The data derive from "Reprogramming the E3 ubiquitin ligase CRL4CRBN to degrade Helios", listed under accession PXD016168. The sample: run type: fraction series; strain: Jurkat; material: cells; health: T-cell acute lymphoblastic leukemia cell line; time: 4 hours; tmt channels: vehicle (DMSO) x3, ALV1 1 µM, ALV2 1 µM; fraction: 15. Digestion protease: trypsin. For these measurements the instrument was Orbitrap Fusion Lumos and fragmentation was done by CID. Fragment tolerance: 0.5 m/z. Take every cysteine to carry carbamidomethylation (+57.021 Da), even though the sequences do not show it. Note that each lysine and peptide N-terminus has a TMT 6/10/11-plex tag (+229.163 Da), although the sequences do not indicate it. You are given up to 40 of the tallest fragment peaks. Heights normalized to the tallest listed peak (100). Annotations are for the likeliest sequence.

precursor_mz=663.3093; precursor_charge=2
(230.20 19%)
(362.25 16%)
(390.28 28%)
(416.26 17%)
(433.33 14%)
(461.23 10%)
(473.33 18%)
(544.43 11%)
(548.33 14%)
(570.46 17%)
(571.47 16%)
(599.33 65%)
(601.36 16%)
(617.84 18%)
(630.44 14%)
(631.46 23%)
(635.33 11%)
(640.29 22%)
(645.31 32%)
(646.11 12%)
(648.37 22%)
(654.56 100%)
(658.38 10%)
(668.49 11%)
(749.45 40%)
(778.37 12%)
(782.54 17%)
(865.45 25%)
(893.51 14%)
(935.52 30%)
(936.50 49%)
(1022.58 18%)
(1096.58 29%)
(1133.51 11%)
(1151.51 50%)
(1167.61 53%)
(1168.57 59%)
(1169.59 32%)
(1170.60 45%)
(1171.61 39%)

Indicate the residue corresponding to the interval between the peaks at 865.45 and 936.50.
Difference 71.05, in line with alanine (A) (residue mass 71.04).

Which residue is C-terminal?
R (arginine).

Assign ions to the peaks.
778.37 = y6 | 865.45 = y7 +S | 936.50 = y8 +A | 390.28 = b1 +C | 461.23 = b2 +A | 548.33 = b3 +S | 635.33 = b4 +S | 749.45 = b5 +N | 935.52 = b6 +W | 1022.58 = b7 +S | 1151.51 = b8 +E | 1133.51 = b8-H2O | 362.25 = a1 | 433.33 = a2 | 654.56 = precursor-H2O++

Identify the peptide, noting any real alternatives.
CASSNWSER (confident)

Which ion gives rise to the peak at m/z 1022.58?
The ion b7 accounts for m/z 1022.58: the first 7 residues (CASSNWS), charge 1+.